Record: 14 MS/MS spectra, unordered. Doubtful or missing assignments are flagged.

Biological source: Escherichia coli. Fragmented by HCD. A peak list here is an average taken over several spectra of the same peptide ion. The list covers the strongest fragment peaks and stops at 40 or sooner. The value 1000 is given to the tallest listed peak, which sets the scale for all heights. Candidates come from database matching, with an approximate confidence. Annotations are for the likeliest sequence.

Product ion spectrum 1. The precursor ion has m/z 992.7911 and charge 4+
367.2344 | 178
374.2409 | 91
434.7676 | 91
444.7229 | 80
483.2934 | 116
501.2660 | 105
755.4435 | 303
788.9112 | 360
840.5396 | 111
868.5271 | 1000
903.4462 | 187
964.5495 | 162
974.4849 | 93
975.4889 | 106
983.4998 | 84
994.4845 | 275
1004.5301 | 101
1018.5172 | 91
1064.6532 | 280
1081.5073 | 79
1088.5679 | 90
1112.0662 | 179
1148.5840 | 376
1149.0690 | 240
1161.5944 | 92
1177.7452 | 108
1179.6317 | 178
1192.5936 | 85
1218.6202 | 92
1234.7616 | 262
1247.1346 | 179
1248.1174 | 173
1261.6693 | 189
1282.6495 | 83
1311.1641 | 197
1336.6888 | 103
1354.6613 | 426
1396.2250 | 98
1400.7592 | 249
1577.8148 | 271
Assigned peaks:
| m/z | ion |
|---|---|
| 1112.0662 | y_21^2 |
| 1161.5944 | y_22^2 |
| 1218.6202 | y_23^2 |
| 1247.1346 | y_24^2 |
| 1282.6495 | y_25^2 |
| 1311.1641 | y_26^2 |
| 1396.2250 | y_28^2 |
| 755.4435 | b_7 |
| 868.5271 | b_8 |
| 434.7676 | b_8^2 |
| 483.2934 | b_9^2 |
| 1064.6532 | b_10 |
| 1177.7452 | b_11 |
| 1234.7616 | b_12 |
| 1577.8148 | y_15-H2O |
| 840.5396 | a_8 |
| 367.2344 | PVIG internal |
Top hit: RITEALAIPVIGIGAGNVTDGQILVM[Oxidation]HDAFGITGGHIPK - highly likely, 90%
Modified residues: oxidation on M26

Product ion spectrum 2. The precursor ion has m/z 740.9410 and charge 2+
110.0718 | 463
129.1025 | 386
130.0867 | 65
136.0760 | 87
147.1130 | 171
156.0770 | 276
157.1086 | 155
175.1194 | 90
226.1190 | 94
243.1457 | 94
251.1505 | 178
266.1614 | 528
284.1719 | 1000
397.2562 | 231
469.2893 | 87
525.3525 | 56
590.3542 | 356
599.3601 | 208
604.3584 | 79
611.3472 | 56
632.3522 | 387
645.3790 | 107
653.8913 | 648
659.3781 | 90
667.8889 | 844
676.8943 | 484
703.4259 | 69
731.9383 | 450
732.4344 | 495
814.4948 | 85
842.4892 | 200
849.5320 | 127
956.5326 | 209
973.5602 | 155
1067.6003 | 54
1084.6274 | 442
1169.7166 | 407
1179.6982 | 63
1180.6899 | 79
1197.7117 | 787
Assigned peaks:
| m/z | ion |
|---|---|
| 147.1130 | y_1 |
| 284.1719 | y_2 |
| 397.2562 | y_3 |
| 525.3525 | y_4 |
| 849.5320 | y_7 |
| 469.2893 | b_4 |
| 632.3522 | b_5 |
| 842.4892 | b_7 |
| 956.5326 | b_8 |
| 1084.6274 | b_9 |
| 1197.7117 | b_10 |
| 599.3601 | b_10^2 |
| 667.8889 | b_11^2 |
| 129.1025 | y_1-H2O |
| 130.0867 | y_1-NH3 |
| 266.1614 | y_2-H2O |
| 1067.6003 | b_9-NH3 |
| 1179.6982 | b_10-H2O |
| 1180.6899 | b_10-NH3 |
| 590.3542 | b_10-H2O^2 |
| 659.3781 | b_11-NH3^2 |
| 604.3584 | a_5 |
| 814.4948 | a_7 |
| 1169.7166 | a_10 |
| 731.9383 | precursor-H2O^2 |
| 732.4344 | precursor-NH3^2 |
| 243.1457 | NK internal |
| 251.1505 | LH internal |
| 703.4259 | PINKLH internal |
| 110.0718 | imm H |
| 136.0760 | imm Y |
Top hit: RQLAYPINKLHK - almost certain, 99%
Modified residues: none

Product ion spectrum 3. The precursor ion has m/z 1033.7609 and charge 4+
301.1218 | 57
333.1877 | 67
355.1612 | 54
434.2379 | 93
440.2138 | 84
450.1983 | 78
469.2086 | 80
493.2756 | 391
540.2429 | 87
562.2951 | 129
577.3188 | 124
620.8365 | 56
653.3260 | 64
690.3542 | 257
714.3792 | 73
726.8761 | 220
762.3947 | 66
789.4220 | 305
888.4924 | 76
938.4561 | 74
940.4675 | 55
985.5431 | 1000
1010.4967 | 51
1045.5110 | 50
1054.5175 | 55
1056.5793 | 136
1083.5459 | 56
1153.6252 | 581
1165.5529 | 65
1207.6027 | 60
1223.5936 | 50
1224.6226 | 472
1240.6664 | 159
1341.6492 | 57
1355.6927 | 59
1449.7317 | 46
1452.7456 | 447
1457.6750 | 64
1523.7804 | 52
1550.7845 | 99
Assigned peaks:
| m/z | ion |
|---|---|
| 333.1877 | y_3 |
| 434.2379 | y_4 |
| 562.2951 | y_5 |
| 690.3542 | y_6 |
| 789.4220 | y_7 |
| 888.4924 | y_8 |
| 985.5431 | y_9 |
| 493.2756 | y_9^2 |
| 1056.5793 | y_10 |
| 1240.6664 | y_12 |
| 620.8365 | y_12^2 |
| 1355.6927 | y_13 |
| 1452.7456 | y_14 |
| 726.8761 | y_14^2 |
| 1523.7804 | y_15 |
| 762.3947 | y_15^2 |
| 714.3792 | b_7 |
| 940.4675 | b_9 |
| 1054.5175 | b_10 |
| 1224.6226 | b_12 |
| 1449.7317 | b_14 |
| 1550.7845 | b_15 |
| 1045.5110 | b_20^2 |
| 1223.5936 | b_24^2 |
| 1207.6027 | b_12-NH3 |
| 355.1612 | PEQ internal |
| 440.2138 | PENV internal |
| 469.2086 | PEQN internal |
| 540.2429 | PEQNA internal |
| 653.3260 | PEQNAI internal |
Top hit: SKPVSTNPENVAPQTPEQNAIADGYAPDSPAPVVQQTSAR - almost certain, 99%
Modified residues: none

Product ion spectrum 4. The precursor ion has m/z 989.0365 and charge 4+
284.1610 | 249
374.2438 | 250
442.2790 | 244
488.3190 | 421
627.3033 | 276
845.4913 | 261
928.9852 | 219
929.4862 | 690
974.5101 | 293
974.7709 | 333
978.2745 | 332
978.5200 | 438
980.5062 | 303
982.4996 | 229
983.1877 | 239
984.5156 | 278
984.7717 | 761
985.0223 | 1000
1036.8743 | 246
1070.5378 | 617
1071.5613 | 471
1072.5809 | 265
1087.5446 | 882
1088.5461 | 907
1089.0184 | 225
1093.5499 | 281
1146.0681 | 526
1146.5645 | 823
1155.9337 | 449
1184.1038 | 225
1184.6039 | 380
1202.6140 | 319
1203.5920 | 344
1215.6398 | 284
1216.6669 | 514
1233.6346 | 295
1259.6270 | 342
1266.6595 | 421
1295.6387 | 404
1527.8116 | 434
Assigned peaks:
| m/z | ion |
|---|---|
| 488.3190 | y_4 |
| 1036.8743 | y_27^3 |
| 845.4913 | b_7 |
| 1155.9337 | b_30^3 |
| 929.4862 | b_8-NH3 |
| 1202.6140 | b_21-NH3^2 |
| 984.5156 | precursor-H2O^4 |
| 984.7717 | precursor-NH3^4 |
| 985.0223 | precursor-NH3^4 M+1 |
Top hit: RPLLHVETPPREVLEALANERNPLYEEIADVTIR - about even, 60%

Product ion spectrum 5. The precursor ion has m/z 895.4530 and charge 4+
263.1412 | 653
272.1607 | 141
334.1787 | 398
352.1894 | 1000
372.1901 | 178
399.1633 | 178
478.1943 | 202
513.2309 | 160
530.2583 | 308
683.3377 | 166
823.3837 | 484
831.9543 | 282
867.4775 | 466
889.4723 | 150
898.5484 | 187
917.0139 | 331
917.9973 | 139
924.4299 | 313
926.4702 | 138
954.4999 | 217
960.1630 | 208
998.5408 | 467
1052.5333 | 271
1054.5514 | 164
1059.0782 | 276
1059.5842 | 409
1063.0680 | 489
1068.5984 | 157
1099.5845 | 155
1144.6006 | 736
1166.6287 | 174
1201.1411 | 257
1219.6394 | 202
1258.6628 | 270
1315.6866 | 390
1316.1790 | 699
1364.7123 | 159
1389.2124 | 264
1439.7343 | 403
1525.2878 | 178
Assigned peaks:
| m/z | ion |
|---|---|
| 823.3837 | y_7 |
| 924.4299 | y_8 |
| 1052.5333 | y_9 |
| 1364.7123 | y_12 |
| 831.9543 | y_15^2 |
| 867.4775 | y_16^2 |
| 917.0139 | y_17^2 |
| 998.5408 | y_18^2 |
| 1063.0680 | y_19^2 |
| 1144.6006 | y_20^2 |
| 1201.1411 | y_21^2 |
| 1258.6628 | y_22^2 |
| 1316.1790 | y_23^2 |
| 1525.2878 | y_27^2 |
| 530.2583 | b_5 |
| 1219.6394 | y_11-NH3 |
| 1054.5514 | y_19-NH3^2 |
| 399.1633 | b_4-H2O |
| 513.2309 | b_5-NH3 |
| 683.3377 | b_7-NH3 |
| 263.1412 | YV internal |
| 272.1607 | GIT internal |
| 334.1787 | YVA internal |
| 372.1901 | SNLG internal |
Top hit: SQSNLGITFN[Deamidated]DLYEYVAGLKQAIKTPSEEYAK - more likely than not, 80% / SQSN[Deamidated]LGITFNDLYEYVAGLKQAIKTPSEEYAK - less likely, 10%

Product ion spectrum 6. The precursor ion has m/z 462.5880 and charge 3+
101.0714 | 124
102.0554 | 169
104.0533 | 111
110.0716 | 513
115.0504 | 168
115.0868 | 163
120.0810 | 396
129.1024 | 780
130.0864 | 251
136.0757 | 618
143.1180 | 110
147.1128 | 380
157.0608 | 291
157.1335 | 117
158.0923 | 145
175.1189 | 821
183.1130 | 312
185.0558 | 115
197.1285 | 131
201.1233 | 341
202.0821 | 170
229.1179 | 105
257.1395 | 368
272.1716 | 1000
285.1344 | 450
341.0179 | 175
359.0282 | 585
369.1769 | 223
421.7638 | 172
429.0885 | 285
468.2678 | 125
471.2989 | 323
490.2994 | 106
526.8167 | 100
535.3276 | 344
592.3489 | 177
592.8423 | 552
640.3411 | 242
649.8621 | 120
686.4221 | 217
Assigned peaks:
| m/z | ion |
|---|---|
| 175.1189 | y_1 |
| 490.2994 | y_4 |
| 686.4221 | y_6 |
| 421.7638 | y_7^2 |
| 471.2989 | y_8^2 |
| 535.3276 | y_9^2 |
| 592.8423 | y_10^2 |
| 649.8621 | y_11^2 |
| 202.0821 | b_2 |
| 158.0923 | y_1-NH3 |
| 526.8167 | y_9-NH3^2 |
| 185.0558 | b_2-NH3 |
| 101.0714 | imm Q |
Top hit: SNN[Deamidated]QVRPVTLTR - highly likely, 95%
Modified residues: deamidation on N3

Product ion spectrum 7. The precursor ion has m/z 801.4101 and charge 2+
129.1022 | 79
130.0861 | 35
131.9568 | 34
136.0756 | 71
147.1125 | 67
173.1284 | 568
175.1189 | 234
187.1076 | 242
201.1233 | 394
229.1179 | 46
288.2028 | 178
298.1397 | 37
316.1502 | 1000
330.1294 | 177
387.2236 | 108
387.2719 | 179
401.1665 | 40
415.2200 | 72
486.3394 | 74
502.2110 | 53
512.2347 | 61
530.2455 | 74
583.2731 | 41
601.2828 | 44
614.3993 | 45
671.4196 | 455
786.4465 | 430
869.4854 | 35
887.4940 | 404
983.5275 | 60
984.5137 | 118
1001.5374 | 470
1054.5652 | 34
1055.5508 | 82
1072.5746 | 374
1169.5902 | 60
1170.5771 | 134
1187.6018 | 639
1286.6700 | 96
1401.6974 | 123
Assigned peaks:
| m/z | ion |
|---|---|
| 175.1189 | y_1 |
| 288.2028 | y_2 |
| 387.2719 | y_3 |
| 486.3394 | y_4 |
| 614.3993 | y_5 |
| 671.4196 | y_6 |
| 786.4465 | y_7 |
| 887.4940 | y_8 |
| 1001.5374 | y_9 |
| 1072.5746 | y_10 |
| 1187.6018 | y_11 |
| 1286.6700 | y_12 |
| 1401.6974 | y_13 |
| 201.1233 | b_2 |
| 316.1502 | b_3 |
| 415.2200 | b_4 |
| 530.2455 | b_5 |
| 601.2828 | b_6 |
| 869.4854 | y_8-H2O |
| 983.5275 | y_9-H2O |
| 984.5137 | y_9-NH3 |
| 1054.5652 | y_10-H2O |
| 1055.5508 | y_10-NH3 |
| 1169.5902 | y_11-H2O |
| 1170.5771 | y_11-NH3 |
| 298.1397 | b_3-H2O |
| 512.2347 | b_5-H2O |
| 583.2731 | b_6-H2O |
| 173.1284 | a_2 |
| 387.2236 | a_4 |
| 229.1179 | LD internal |
| 330.1294 | DVD internal |
| 401.1665 | DVDA internal |
Top hit: SLDVDANTN[Deamidated]GQVVIR - almost certain, 99%
Modified residues: deamidation on N9

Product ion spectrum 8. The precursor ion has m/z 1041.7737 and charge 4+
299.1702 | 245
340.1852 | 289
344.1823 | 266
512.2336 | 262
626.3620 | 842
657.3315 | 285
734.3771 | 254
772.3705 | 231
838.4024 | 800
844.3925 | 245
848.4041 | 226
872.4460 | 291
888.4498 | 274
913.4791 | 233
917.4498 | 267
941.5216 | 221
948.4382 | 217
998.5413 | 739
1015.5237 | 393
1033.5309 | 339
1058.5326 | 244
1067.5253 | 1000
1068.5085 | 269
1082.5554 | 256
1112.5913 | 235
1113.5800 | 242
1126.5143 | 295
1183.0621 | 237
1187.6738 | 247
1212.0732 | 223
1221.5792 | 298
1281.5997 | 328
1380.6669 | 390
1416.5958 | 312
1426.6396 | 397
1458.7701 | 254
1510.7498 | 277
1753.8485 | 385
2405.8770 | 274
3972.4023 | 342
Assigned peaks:
| m/z | ion |
|---|---|
| 838.4024 | y_7 |
| 1067.5253 | y_9 |
| 1281.5997 | y_11 |
| 1380.6669 | y_12 |
| 1753.8485 | y_15 |
| 772.3705 | b_8 |
| 948.4382 | y_8-H2O |
Top hit: SNVTEGALVQN[Deamidated]GQATALATVQQLDPIYVDVTQSSNDFLR - less likely, 35% / SN[Deamidated]VTEGALVQNGQATALATVQQLDPIYVDVTQSSNDFLR - less likely, 25%

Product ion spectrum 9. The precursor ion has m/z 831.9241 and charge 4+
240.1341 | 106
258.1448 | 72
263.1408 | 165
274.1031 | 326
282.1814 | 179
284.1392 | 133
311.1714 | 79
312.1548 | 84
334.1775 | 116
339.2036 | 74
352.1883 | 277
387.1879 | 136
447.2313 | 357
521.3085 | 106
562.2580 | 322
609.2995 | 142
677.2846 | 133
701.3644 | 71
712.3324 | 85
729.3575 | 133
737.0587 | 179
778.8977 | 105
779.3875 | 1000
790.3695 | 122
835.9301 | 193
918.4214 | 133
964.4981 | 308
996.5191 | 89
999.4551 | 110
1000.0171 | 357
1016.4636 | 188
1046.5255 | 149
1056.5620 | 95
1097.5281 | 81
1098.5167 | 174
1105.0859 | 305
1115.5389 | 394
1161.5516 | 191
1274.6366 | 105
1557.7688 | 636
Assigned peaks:
| m/z | ion |
|---|---|
| 447.2313 | y_4 |
| 562.2580 | y_5 |
| 677.2846 | y_6 |
| 790.3695 | y_7 |
| 918.4214 | y_8 |
| 1046.5255 | y_9 |
| 1161.5516 | y_10 |
| 1274.6366 | y_11 |
| 1557.7688 | y_13 |
| 779.3875 | y_13^2 |
| 835.9301 | y_14^2 |
| 964.4981 | y_17^2 |
| 1000.0171 | y_18^2 |
| 1056.5620 | y_19^2 |
| 1105.0859 | y_20^2 |
| 737.0587 | y_20^3 |
| 274.1031 | b_3 |
| 387.1879 | b_4 |
| 1098.5167 | b_11-H2O |
| 240.1341 | GSL-H2O internal |
| 258.1448 | GSL internal |
| 282.1814 | PLA internal |
| 284.1392 | PW internal |
| 312.1548 | PVD internal |
| 339.2036 | PLAG internal |
Top hit: SGELPVDN[Deamidated]FGVPLAGSLIPWIDKQLDN[Deamidated]GQSR - almost certain, 99%
Modified residues: deamidation on N8 and deamidation on N27

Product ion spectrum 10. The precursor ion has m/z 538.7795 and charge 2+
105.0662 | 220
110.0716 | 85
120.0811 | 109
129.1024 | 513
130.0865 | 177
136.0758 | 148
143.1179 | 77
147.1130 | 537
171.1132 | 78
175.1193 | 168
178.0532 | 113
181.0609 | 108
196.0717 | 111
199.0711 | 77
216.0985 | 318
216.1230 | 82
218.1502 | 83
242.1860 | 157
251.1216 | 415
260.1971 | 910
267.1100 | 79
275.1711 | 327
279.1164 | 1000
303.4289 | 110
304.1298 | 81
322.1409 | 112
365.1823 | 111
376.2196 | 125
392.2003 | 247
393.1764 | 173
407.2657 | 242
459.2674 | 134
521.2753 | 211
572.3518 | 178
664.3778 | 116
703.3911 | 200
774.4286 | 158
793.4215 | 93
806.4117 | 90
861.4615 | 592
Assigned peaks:
| m/z | ion |
|---|---|
| 175.1193 | y_1 |
| 459.2674 | y_4 |
| 572.3518 | y_5 |
| 703.3911 | y_6 |
| 774.4286 | y_7 |
| 861.4615 | y_8 |
| 216.0985 | b_2 |
| 199.0711 | b_2-NH3 |
Top hit: SQSAMLANVR - almost certain, 99%
Modified residues: none

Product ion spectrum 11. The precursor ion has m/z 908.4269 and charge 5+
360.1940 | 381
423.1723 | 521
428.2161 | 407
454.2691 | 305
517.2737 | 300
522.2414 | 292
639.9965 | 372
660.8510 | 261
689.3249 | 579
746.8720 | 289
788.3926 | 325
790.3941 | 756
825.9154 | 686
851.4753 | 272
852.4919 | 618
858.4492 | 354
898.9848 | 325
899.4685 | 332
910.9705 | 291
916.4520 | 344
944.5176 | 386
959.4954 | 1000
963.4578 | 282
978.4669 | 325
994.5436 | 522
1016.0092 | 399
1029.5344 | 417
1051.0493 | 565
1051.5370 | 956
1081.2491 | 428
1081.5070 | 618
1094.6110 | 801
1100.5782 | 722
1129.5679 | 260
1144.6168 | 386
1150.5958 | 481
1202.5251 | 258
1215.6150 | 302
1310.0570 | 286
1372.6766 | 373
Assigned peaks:
| m/z | ion |
|---|---|
| 517.2737 | y_4 |
| 689.3249 | y_6 |
| 788.3926 | y_7 |
| 916.4520 | y_8 |
| 1029.5344 | y_9 |
| 660.8510 | y_11^2 |
| 746.8720 | y_13^2 |
| 790.3941 | y_14^2 |
| 825.9154 | y_15^2 |
| 910.9705 | y_17^2 |
| 959.4954 | y_18^2 |
| 639.9965 | y_18^3 |
| 963.4578 | b_27^3 |
Top hit: SQGN[Deamidated]M[Oxidation]AVTYKPLSDSEWHELGASDPGLASGDYKLQVGDLDNR - highly likely, 85%
Modified residues: deamidation on N4 and oxidation on M5

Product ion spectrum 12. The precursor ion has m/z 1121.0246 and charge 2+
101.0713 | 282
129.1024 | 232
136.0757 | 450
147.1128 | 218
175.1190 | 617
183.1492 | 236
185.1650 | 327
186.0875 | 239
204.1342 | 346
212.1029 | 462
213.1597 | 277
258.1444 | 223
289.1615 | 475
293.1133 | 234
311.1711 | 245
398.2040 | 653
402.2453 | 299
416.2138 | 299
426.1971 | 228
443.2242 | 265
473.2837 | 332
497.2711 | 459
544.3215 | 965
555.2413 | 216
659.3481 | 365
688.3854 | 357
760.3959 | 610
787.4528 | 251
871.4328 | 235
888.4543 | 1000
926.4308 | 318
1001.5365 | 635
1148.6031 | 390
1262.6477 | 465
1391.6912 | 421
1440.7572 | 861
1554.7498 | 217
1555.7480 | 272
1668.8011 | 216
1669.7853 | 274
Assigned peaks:
| m/z | ion |
|---|---|
| 175.1190 | y_1 |
| 289.1615 | y_2 |
| 402.2453 | y_3 |
| 473.2837 | y_4 |
| 544.3215 | y_5 |
| 659.3481 | y_6 |
| 760.3959 | y_7 |
| 888.4543 | y_8 |
| 1001.5365 | y_9 |
| 1148.6031 | y_10 |
| 1262.6477 | y_11 |
| 1391.6912 | y_12 |
| 1554.7498 | y_13 |
| 1669.7853 | y_14 |
| 258.1444 | b_3 |
| 443.2242 | b_5 |
| 871.4328 | y_8-NH3 |
| 926.4308 | y_16-H2O^2 |
| 426.1971 | b_5-NH3 |
| 555.2413 | b_6-NH3 |
| 186.0875 | NA internal |
| 293.1133 | YE internal |
| 101.0713 | imm Q |
| 136.0757 | imm Y |
| 1555.7480 | y_13 M+1 |
Top hit: SGLNAEN[Deamidated]YENFIQTDAAINR - more likely than not, 65% / SGLN[Deamidated]AENYENFIQTDAAINR - less likely, 30%

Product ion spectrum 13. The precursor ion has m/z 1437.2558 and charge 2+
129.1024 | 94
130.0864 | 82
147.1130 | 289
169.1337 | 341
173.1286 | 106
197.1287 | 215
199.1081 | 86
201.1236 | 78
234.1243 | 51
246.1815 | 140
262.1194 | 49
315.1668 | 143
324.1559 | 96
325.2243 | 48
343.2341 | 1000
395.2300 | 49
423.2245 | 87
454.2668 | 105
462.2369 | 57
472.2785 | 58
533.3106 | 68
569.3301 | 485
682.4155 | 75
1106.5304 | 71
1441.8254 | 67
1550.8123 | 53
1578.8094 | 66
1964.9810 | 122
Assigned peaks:
| m/z | ion |
|---|---|
| 147.1130 | y_1 |
| 246.1815 | y_2 |
| 343.2341 | y_3 |
| 472.2785 | y_4 |
| 569.3301 | y_5 |
| 682.4155 | y_6 |
| 201.1236 | b_2 |
| 315.1668 | b_3 |
| 462.2369 | b_4 |
| 1106.5304 | b_10 |
| 1578.8094 | b_14 |
| 1964.9810 | b_18 |
| 129.1024 | y_1-H2O |
| 130.0864 | y_1-NH3 |
| 325.2243 | y_3-H2O |
| 454.2668 | y_4-H2O |
| 173.1286 | a_2 |
| 1550.8123 | a_14 |
| 169.1337 | PV-CO internal |
| 197.1287 | PV internal |
| 234.1243 | NF-CO internal |
| 262.1194 | NF internal |
| 324.1559 | PEP internal |
| 423.2245 | PEPV internal |
Top hit: SLNFATSDNRPLYVIASDGGLLPEPVK - highly likely, 90%
Modified residues: none

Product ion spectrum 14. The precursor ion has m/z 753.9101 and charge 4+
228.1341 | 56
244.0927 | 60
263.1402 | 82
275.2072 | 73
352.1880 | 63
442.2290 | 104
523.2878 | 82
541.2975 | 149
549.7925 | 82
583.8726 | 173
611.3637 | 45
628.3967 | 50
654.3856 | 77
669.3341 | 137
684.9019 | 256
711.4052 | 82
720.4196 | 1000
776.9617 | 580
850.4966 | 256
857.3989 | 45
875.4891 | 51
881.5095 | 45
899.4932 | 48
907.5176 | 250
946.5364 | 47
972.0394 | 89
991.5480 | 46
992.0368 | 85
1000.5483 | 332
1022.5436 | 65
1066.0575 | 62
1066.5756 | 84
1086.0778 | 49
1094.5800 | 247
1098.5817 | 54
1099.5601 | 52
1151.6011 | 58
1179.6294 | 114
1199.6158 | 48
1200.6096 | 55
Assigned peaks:
| m/z | ion |
|---|---|
| 583.8726 | y_10^2 |
| 684.9019 | y_12^2 |
| 720.4196 | y_13^2 |
| 776.9617 | y_14^2 |
| 850.4966 | y_15^2 |
| 442.2290 | b_5 |
| 541.2975 | b_6 |
| 654.3856 | b_7 |
| 711.4052 | b_8 |
| 881.5095 | b_10 |
| 611.3637 | y_5-NH3 |
| 899.4932 | y_16-NH3^2 |
| 992.0368 | y_18-H2O^2 |
| 1086.0778 | y_20-H2O^2 |
| 523.2878 | b_6-H2O |
| 228.1341 | GLG internal |
| 244.0927 | DQ internal |
Top hit: SGSPLVIGLGMGEN[Deamidated]FIASDQLALLPVTRR - highly likely, 90%
Modified residues: deamidation on N14